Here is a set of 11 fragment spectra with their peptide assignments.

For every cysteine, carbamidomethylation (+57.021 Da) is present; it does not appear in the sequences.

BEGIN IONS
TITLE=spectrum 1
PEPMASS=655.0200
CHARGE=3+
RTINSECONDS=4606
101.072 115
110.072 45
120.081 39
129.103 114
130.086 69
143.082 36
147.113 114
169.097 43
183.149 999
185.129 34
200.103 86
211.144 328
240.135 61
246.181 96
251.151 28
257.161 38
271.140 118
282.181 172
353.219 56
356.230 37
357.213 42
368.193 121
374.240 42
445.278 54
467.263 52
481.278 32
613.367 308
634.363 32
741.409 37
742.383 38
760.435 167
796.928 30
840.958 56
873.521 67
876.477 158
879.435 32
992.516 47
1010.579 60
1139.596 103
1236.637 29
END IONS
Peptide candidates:
1) PIAAQVDKEHLFPAAQVK isolated at M+1 [strong]
Modified residues: none | Molecular formula: C90H144N24O25
Annotated peaks:
  147.113 y1 +K
  246.181 y2 +V
  374.240 y3 +Q
  445.278 y4 +A
  613.367 y6 +PA
  760.435 y7 +F
  873.521 y8 +L
  1010.579 y9 +H
  634.363 y11^2 +KE
  741.409 y13^2 +VD
  840.958 y15^2 +AQ
  876.477 y16^2 +A
  211.144 b2 +PI
  282.181 b3 +A
  353.219 b4 +A
  481.278 b5 +Q
  129.103 y1-18
  130.086 y1-17
  356.230 y3-18
  357.213 y3-17
  796.928 y14-17^2
  183.149 a2
  143.082 int AA
  169.097 int PA
  185.129 int IA
  200.103 int AQ
  240.135 int PAA
  251.151 int HL
  271.140 int AAQ
  368.193 int PAAQ
  467.263 int PAAQV
  101.072 Q immonium
  110.072 H immonium
  120.081 F immonium

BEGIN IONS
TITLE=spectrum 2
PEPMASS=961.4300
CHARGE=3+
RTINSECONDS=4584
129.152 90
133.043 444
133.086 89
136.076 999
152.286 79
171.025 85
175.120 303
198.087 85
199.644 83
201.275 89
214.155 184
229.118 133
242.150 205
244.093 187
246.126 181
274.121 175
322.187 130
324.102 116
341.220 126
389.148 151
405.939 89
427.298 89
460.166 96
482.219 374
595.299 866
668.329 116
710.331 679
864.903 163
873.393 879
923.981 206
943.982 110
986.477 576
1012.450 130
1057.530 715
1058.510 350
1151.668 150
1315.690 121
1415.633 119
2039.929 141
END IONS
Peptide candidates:
1) QLVENTDETYCIDNEALYDICFR isolated at M+1 [strong]
Modified residues: only the fixed ones | Molecular formula: C123H185N31O45S2
Annotated peaks:
  175.120 y1 +R
  322.187 y2 +F
  482.219 y3 +C
  595.299 y4 +I
  710.331 y5 +D
  873.393 y6 +Y
  986.477 y7 +L
  1057.530 y8 +A
  1415.633 y11 +DNE
  242.150 b2 +QL
  341.220 b3 +V
  668.329 b6-17
  1012.450 b9-18
  214.155 a2
  229.118 int VE
  244.093 int EN
  246.126 int CI-28
  274.121 int CI
  324.102 int YC
  389.148 int CID
  460.166 int ENTD
  133.043 C(cam) immonium
  136.076 Y immonium

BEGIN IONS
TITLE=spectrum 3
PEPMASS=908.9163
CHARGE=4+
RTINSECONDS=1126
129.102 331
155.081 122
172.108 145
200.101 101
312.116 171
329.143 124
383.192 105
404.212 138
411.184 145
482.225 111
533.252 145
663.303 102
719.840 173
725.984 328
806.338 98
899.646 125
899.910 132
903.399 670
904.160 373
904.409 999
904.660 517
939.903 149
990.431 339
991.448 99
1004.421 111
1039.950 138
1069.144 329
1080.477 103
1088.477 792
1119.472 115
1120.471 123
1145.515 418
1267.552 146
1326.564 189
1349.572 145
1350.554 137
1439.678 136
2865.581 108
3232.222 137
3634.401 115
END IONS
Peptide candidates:
1) QAEVANQETKEDLPAENGETKTEESPASDEAGEK isolated at M+1 [strong]
Modified residues: none | Molecular formula: C147H235N41O66
Annotated peaks:
  404.212 y4
  533.252 y5 +E
  806.338 y8 +ASD
  903.399 y9 +P
  990.431 y10 +S
  1119.472 y11 +E
  1349.572 y13 +TE
  939.903 y18^2
  1004.421 y19^2 +E
  1039.950 y20^2 +A
  1088.477 y21^2 +P
  725.984 y21^3
  200.101 b2 +QA
  329.143 b3 +E
  129.102 y1-18
  312.116 b3-17
  411.184 b4-17
  482.225 b5-17
  1326.564 b12-17
  663.303 b12-18^2
  1439.678 b13-17
  719.840 b13-18^2
  172.108 a2
  904.160 precursor-18^4
  904.409 precursor-17^4
  904.660 precursor-17^4+i
  1120.471 y11+i

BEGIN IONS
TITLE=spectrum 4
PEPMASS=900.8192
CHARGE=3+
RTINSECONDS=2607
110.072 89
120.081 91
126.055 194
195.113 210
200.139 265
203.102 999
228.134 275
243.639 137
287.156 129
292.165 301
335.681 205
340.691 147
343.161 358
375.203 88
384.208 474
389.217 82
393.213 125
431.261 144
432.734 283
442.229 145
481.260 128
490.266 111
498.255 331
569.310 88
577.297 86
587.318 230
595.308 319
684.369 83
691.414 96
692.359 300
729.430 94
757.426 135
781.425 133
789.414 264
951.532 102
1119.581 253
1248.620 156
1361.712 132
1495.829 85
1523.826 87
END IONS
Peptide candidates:
1) PPPSPPPPPPPPASPLPPPPPPPPPTPS [strong]
Modified residues: none | Molecular formula: C132H194N28O33 | Precursor error: -0.2 ppm
Annotated peaks:
  203.102 y2 +PS
  498.255 y5 +PPT
  595.308 y6 +P
  692.359 y7 +P
  789.414 y8 +P
  195.113 b2 +PP
  292.165 b3 +P
  1523.826 b16
  577.297 y6-18
  1495.829 a16
  389.217 int PPPP
  393.213 int PPPT
  490.266 int PPPPT
  587.318 int PPPPPT

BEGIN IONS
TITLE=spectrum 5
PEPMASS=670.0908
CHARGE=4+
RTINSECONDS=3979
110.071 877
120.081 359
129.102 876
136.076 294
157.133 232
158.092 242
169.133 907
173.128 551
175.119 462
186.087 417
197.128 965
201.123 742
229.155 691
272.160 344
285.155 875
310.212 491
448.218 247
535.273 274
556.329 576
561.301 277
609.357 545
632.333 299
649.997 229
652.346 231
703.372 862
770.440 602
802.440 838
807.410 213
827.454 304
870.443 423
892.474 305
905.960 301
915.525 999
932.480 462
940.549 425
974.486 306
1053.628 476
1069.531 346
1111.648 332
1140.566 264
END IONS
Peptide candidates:
1) EGTPVFVHAGPFANIAHGNSSIIADR [strong]
Modified residues: none | Molecular formula: C119H181N35O36 | Precursor error: -2.5 ppm
Annotated peaks:
  175.119 y1 +R
  932.480 y9
  1069.531 y10 +H
  535.273 y10^2
  1140.566 y11 +A
  870.443 y17^2
  905.960 y18^2 +A
  974.486 y19^2 +H
  649.997 y19^3
  158.092 y1-17
  110.071 H immonium
  120.081 F immonium

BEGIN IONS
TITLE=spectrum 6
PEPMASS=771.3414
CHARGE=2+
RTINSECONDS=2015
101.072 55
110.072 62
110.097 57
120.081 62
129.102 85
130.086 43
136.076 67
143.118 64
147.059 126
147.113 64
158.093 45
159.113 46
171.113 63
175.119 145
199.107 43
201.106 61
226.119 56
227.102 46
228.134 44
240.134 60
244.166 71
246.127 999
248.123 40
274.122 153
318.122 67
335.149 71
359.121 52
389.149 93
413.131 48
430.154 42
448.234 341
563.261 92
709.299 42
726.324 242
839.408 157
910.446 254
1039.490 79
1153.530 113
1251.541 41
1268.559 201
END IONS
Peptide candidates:
1) [Carbamyl]-MVDNEAIYDICR [very strong]
Modified residues: carbamylation on the N-terminus | Molecular formula: C63H100N18O23S2 | Precursor error: +2.1 ppm
Annotated peaks:
  175.119 y1 +R
  335.149 y2 +C
  448.234 y3 +I
  563.261 y4 +D
  726.324 y5 +Y
  839.408 y6 +I
  910.446 y7 +A
  1039.490 y8 +E
  1153.530 y9 +N
  1268.559 y10 +D
  274.122 b2 +[Carbamyl]-MV
  389.149 b3 +D
  158.093 y1-17
  318.122 y2-17
  709.299 y5-17
  1251.541 y10-17
  147.059 a1
  246.127 a2
  359.121 int DNE
  430.154 int DNEA
  136.076 Y immonium

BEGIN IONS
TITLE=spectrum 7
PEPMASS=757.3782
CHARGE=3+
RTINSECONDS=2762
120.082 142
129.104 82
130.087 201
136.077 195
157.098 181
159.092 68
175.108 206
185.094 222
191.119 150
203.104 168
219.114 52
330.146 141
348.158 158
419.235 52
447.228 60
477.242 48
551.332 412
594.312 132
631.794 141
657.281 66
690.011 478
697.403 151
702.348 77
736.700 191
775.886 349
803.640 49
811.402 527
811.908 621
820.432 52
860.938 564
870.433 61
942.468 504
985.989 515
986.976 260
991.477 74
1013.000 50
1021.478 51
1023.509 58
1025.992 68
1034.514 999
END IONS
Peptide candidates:
1) TTPSYVAFTDTERLIGDAAKN [strong]
Modified residues: none | Molecular formula: C99H156N26O35 | Precursor error: -4.3 ppm
Annotated peaks:
  594.312 y11^2
  702.348 y13^2 +TD
  775.886 y14^2 +F
  811.402 y15^2 +A
  860.938 y16^2 +V
  942.468 y17^2 +Y
  985.989 y18^2 +S
  1034.514 y19^2 +P
  690.011 y19^3
  203.104 b2 +TT
  1025.992 y19-17^2
  185.094 b2-18
  175.108 a2
  120.082 F immonium
  136.077 Y immonium
  811.908 y15^2+i

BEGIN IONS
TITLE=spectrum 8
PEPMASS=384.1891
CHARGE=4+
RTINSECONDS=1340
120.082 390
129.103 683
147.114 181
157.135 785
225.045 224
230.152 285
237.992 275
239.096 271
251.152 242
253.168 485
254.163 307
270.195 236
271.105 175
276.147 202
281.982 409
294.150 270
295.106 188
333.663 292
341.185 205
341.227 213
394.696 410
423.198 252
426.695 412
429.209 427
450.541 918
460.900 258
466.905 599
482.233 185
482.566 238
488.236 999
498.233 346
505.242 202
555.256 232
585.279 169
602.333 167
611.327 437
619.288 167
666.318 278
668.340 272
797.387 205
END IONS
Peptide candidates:
1) ALRPEDGEDKEM[Oxidation]K [very strong]
Modified residues: oxidation on M12 | Molecular formula: C62H104N18O25S | Precursor error: +8.6 ppm
Annotated peaks:
  147.114 y1 +K
  294.150 y2 +M[Oxidation]
  423.198 y3 +E
  276.147 y4^2 +K
  666.318 y5 +D
  333.663 y5^2
  426.695 y7^2 +GE
  450.541 y11^3
  488.236 y12^3 +L
  129.103 y1-18
  230.152 y2-64
  394.696 y7-64^2
  157.135 a2
  498.233 int RPED

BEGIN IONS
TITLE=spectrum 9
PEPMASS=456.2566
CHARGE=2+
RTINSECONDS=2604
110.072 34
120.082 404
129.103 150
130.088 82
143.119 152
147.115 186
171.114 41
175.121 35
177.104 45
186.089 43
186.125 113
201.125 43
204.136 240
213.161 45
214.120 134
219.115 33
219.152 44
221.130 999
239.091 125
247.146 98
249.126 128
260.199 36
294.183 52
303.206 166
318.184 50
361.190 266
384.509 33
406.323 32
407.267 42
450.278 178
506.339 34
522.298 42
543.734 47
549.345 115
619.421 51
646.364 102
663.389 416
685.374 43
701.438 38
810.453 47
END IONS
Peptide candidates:
1) TFNVFVGK [very strong]
Modified residues: none | Molecular formula: C44H66N10O11 | Precursor error: +8.1 ppm
Annotated peaks:
  147.115 y1 +K
  204.136 y2 +G
  303.206 y3 +V
  450.278 y4 +F
  549.345 y5 +V
  663.389 y6 +N
  810.453 y7 +F
  249.126 b2 +TF
  129.103 y1-18
  130.088 y1-17
  186.125 y2-18
  646.364 y6-17
  221.130 a2
  214.120 int NV
  219.152 int VF-28
  247.146 int VF
  361.190 int FNV
  120.082 F immonium

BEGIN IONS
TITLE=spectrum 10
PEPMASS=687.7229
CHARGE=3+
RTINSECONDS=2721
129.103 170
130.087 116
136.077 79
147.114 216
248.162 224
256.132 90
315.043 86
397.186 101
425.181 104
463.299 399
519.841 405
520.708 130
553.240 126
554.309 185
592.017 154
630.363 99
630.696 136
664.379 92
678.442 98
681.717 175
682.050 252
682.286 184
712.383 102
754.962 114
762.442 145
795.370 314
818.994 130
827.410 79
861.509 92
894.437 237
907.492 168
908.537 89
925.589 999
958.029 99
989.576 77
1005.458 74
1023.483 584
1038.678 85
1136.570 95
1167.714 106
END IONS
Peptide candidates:
1) ATDHQELVEIPTRPLLTK [very strong]
Modified residues: none | Molecular formula: C91H153N25O29 | Precursor error: +9.8 ppm
Annotated peaks:
  147.114 y1 +K
  248.162 y2 +T
  925.589 y8
  463.299 y8^2
  1038.678 y9 +I
  519.841 y9^2
  1167.714 y10 +E
  754.962 y13^2 +ELV
  818.994 y14^2 +Q
  592.017 y15^3 +H
  630.363 y16^3 +D
  425.181 b4
  553.240 b5 +Q
  682.286 b6 +E
  795.370 b7 +L
  894.437 b8 +V
  1023.483 b9 +E
  1136.570 b10 +I
  907.492 b16^2
  958.029 b17^2 +T
  129.103 y1-18
  130.087 y1-17
  397.186 a4
  681.717 precursor-18^3
  682.050 precursor-17^3
  630.696 y16^3+i

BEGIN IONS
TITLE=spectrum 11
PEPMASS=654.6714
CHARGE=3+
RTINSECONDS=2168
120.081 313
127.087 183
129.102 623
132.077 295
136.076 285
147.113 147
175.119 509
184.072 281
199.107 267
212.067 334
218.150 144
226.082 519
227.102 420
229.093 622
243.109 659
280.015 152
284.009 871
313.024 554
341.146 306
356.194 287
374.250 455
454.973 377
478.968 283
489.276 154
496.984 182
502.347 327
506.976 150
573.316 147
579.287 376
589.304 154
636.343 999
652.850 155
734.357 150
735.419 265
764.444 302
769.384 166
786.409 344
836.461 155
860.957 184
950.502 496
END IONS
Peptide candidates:
1) KNQVAMNPQNTVFDAKR isolated at M+1 [strong]
Modified residues: none | Molecular formula: C83H137N27O26S
Annotated peaks:
  175.119 y1 +R
  374.250 y3 +AK
  489.276 y4 +D
  636.343 y5 +F
  735.419 y6 +V
  836.461 y7 +T
  950.502 y8 +N
  120.081 F immonium

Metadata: organism=Homo sapiens. Fragmentation was carried out by HCD.